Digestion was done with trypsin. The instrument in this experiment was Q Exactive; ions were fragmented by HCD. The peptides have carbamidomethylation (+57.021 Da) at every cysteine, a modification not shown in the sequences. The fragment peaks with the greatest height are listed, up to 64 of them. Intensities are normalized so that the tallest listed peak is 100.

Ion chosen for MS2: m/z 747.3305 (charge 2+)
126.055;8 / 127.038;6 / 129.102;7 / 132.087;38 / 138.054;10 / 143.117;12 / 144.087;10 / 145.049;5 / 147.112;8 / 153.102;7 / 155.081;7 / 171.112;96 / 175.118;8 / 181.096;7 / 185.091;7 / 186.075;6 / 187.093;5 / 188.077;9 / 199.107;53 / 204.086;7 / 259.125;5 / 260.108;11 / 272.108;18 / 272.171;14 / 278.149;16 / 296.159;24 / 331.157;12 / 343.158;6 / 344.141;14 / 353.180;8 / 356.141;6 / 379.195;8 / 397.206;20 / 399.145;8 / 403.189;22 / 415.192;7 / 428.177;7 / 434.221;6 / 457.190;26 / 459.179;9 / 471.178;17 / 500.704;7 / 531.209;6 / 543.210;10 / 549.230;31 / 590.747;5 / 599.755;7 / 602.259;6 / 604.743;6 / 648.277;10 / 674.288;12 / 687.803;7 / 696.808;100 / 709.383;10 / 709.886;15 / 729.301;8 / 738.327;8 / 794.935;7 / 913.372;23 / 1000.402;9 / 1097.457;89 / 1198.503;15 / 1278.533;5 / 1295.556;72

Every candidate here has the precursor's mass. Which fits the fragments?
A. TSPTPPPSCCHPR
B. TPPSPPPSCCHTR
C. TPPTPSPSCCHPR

Selected: C, TPPTPSPSCCHPR.

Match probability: 99%
Matched peaks: 696.808 y12 2+, 171.112 a2, 1097.457 y9, 1295.556 y11, 199.107 b2, 549.230 y9 2+, 457.190 y7 2+, 296.159 b3, 913.372 y7, 397.206 b4, 278.149 b3-H2O, 1198.503 y10, 272.171 y2, 648.277 y11 2+, 1000.402 y8, 379.195 b4-H2O, 738.327 precursor-H2O 2+, 175.118 y1, 599.755 y10 2+, 687.803 y12-H2O 2+, 500.704 y8 2+, 181.096 b2-H2O, 185.091 int(PS), 590.747 y10-H2O 2+, 1278.533 y11-NH3